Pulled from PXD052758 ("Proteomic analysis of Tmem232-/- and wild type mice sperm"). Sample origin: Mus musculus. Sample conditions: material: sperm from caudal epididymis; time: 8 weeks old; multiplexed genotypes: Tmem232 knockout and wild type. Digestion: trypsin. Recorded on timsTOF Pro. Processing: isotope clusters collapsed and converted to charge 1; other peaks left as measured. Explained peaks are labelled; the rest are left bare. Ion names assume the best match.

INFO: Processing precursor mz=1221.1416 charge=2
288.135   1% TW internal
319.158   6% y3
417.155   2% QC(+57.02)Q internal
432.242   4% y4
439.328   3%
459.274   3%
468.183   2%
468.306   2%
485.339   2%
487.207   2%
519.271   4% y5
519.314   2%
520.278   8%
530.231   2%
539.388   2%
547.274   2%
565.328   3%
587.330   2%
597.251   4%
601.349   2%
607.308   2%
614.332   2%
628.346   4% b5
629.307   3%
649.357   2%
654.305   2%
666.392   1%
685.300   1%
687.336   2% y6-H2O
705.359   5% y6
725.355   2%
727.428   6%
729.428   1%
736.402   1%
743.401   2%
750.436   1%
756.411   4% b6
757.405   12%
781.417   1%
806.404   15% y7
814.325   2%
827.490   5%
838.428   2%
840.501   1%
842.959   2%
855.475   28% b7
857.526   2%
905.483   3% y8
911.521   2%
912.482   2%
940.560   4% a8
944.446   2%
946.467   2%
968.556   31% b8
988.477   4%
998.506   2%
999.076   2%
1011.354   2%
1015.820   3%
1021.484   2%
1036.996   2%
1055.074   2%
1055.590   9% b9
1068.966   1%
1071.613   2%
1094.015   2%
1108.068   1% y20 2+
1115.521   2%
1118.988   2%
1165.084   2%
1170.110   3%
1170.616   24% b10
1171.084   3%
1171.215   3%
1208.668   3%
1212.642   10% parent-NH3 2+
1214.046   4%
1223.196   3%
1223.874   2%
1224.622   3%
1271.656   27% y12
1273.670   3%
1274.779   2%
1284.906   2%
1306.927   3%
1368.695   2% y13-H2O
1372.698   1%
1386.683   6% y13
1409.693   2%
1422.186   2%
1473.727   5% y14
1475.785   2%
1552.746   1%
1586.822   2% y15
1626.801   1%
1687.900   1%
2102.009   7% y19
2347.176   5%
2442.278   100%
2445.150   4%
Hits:
1. LLLQC(+57.02)QVISDPPATVTWSLN(+0.98)GK, probability 0.25
2. something else, probability 0.75